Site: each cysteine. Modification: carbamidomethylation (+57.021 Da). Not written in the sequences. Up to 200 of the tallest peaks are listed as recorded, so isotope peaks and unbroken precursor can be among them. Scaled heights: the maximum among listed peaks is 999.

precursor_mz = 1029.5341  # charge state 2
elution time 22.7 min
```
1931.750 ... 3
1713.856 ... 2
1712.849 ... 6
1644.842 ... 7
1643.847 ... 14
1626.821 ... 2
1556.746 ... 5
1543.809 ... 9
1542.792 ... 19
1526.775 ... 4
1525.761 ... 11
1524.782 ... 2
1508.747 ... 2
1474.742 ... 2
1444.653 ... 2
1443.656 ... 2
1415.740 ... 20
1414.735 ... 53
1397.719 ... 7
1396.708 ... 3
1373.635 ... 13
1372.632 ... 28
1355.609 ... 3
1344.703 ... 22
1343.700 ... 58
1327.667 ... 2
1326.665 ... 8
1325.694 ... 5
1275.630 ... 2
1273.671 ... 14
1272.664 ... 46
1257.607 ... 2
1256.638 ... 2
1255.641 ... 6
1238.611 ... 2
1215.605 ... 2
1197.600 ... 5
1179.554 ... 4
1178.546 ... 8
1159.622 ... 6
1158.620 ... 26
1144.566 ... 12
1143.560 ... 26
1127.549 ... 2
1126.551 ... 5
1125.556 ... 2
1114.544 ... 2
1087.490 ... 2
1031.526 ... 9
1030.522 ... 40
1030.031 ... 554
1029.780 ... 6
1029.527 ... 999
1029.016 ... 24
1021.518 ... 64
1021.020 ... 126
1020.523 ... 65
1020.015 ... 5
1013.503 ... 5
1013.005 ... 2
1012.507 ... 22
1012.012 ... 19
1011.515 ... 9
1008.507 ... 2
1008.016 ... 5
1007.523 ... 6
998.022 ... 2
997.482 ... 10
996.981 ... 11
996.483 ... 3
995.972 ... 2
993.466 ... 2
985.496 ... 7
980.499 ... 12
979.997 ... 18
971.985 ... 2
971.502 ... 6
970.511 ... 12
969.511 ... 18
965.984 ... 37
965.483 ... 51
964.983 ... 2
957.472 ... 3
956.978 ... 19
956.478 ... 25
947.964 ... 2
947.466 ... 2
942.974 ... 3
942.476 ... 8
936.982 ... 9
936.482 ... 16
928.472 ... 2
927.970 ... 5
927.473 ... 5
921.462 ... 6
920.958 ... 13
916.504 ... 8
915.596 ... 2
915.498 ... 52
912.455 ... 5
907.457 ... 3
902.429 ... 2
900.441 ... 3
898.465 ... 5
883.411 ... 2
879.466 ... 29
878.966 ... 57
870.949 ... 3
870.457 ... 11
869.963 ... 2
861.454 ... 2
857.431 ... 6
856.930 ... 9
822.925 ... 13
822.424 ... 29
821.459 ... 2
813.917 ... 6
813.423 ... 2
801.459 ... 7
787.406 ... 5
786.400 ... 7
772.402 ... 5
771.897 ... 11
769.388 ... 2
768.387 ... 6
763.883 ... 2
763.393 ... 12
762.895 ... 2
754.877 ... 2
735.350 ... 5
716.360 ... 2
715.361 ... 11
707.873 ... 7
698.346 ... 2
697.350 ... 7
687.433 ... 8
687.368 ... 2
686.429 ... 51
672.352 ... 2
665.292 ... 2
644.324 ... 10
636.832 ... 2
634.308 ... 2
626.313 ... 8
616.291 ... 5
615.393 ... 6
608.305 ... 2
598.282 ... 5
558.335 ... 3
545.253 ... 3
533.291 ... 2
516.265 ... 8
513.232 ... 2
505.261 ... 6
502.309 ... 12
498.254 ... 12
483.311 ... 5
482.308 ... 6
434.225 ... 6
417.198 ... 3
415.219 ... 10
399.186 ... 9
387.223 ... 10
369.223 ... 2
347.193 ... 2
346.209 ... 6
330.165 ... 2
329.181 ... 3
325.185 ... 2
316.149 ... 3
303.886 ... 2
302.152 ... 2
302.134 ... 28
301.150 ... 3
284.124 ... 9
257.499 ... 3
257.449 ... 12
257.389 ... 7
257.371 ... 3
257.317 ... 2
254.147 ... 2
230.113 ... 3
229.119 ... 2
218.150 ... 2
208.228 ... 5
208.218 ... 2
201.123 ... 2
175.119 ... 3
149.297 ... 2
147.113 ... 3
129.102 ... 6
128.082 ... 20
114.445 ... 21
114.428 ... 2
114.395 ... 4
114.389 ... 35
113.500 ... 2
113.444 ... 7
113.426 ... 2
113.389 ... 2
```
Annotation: y1 +K (147.113); y2 +A (218.150); y3 +Q (346.209); y4 +R (502.309); y5 +L (615.393); y6 +A (686.429); y7 +D (801.459); y8 +N (915.498); y10 +KN(deam) (1158.620); y11 +N (1272.664); y11²⁺ (636.832); y12 +A (1343.700); y12²⁺ (672.352); y13 +A (1414.735); y13²⁺ (707.873); y14 +Q (1542.792); y14²⁺ (771.897); y15 +T (1643.847); y15²⁺ (822.424); y16²⁺ +L (878.966); y17²⁺ +D (936.482); y18²⁺ +S (979.997); b3 +VSD (302.134); b4 +L (415.219); b5 +T (516.265); b6 +Q (644.324); b7 +A (715.361); b8 +A (786.400); b9 +N (900.441); b11 +KN(deam) (1143.560); b12 +N (1257.607); b13 +D (1372.632); b14 +A (1443.656); b15 +L (1556.746); b16 +R (1712.849); b16²⁺ (856.930); b17²⁺ +Q (920.958); b18²⁺ +A (956.478); y1-H2O (129.102); y2-NH3 (201.123); y3-NH3 (329.181); y8-NH3 (898.465); y11-NH3 (1255.641); y12-H2O (1325.694); y12-NH3 (1326.665); y13-NH3 (1397.719); y14-H2O (1524.782); y14-NH3 (1525.761); y14-H2O²⁺ (762.895); y14-NH3²⁺ (763.393); y15-NH3 (1626.821); y15-H2O²⁺ (813.423); y15-NH3²⁺ (813.917); y16-H2O²⁺ (869.963); y16-NH3²⁺ (870.457); y17-H2O²⁺ (927.473); b3-H2O (284.124); b5-H2O (498.254); b6-H2O (626.313); b7-H2O (697.350); b8-H2O (768.387); b9-NH3 (883.411); b10-NH3 (1011.515); b11-H2O (1125.556); b13-NH3 (1355.609); b18-H2O²⁺ (947.466); a4 (387.223); a7 (687.368); parent-H2O²⁺ (1020.523); parent-NH3²⁺ (1021.020); parent²⁺ (1029.527); int. DL (229.119); int. TQ (230.113); int. TQA (301.150); int. SDL (316.149); int. DLT (330.165); int. SDLT (417.198); y6+i (687.433); b7+i (716.360); b8-H2O+i (769.388); y14²⁺+i (772.402); b8+i (787.406); y15²⁺+i (822.925); b16²⁺+i (857.431); y16²⁺+i (879.466); y8+i (916.504); b17²⁺+i (921.462); y17-H2O²⁺+i (927.970); y17-H2O²⁺+2i (928.472); y17²⁺+i (936.982); b18-H2O²⁺+i (947.964); b18²⁺+i (956.978); b18²⁺+2i (957.472); y18²⁺+i (980.499); parent-NH3²⁺+i (1021.518); parent²⁺+i (1030.031); b11+i (1144.566); y10+i (1159.622); y11-NH3+i (1256.638); y11+i (1273.671); y12-NH3+i (1327.667); y12+i (1344.703); b13+i (1373.635); y13+i (1415.740); b14+i (1444.653); y14-NH3+i (1526.775); y15+i (1644.842); b16+i (1713.856)
Assignment: VSDLTQAANKN(deam)NDALRQAK [confident]
Chemical formula: C84H144N28O32; Calculated mass: 2057.0501 Da; Mass error: +1.7 ppm; Explained intensity: 83%; Cleavages seen: 17 of 18; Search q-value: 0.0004; From protein: Desmin (DES, P17661); Position in protein: 300-318

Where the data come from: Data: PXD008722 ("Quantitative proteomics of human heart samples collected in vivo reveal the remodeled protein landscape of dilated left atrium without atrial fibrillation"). Sample from Homo sapiens. The sample: material: right atrium biopsy; clinical group: mitral valve regurgitation; fraction: 4. Digestion enzyme: trypsin. Acquisition: HCD on Q Exactive.